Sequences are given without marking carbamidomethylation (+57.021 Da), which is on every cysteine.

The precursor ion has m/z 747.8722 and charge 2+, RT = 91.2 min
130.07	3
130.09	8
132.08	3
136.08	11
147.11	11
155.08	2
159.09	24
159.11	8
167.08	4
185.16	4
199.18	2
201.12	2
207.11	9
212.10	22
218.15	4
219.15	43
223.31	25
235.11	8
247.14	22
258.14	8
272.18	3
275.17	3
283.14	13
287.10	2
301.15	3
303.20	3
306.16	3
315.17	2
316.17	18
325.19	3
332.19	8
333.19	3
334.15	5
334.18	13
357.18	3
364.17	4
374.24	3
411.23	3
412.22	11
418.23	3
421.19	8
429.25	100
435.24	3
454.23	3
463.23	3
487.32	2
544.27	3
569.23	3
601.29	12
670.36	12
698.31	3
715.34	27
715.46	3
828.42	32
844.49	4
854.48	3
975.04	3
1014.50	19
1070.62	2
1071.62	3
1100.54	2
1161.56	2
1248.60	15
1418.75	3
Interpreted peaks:
147.11  y1
218.15  y2
332.19  y3
429.25  y4
544.27  y5
601.29  y6
301.15  y6²⁺
715.34  y7
828.42  y8
1014.50  y9
1161.56  y10
1248.60  y11
247.14  b2
334.18  b3
130.09  y1-NH3
201.12  y2-NH3
315.17  y3-NH3
411.23  y4-H2O
412.22  y4-NH3
698.31  y7-NH3
316.17  b3-H2O
463.23  b4-H2O
219.15  a2
207.11  internal-FS-CO
212.10  internal-PN
235.11  internal-FS
283.14  internal-PNA
287.10  internal-NGD
306.16  internal-FW-CO
334.15  internal-FW
421.19  internal-SFW
159.09  imm W
Ranked matches:
* VFSFWLNGDPNAK: 99%
Chemical formula: C71H99N17O19
Calculated monoisotopic mass: 1493.7303 Da
Precursor mass error: -0.3 ppm
Explained intensity: 76%
Bonds covered: 11 of 12
Observed mass: 1493.730 Da
Residues whose order the peaks leave open: V1-F2

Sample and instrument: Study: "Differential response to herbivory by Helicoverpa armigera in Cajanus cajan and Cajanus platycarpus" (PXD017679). The sample was sourced from Cajanus cajan. Conditions of this sample: material: leaf. Proteolytic enzyme: trypsin. Data were collected on Q Exactive HF.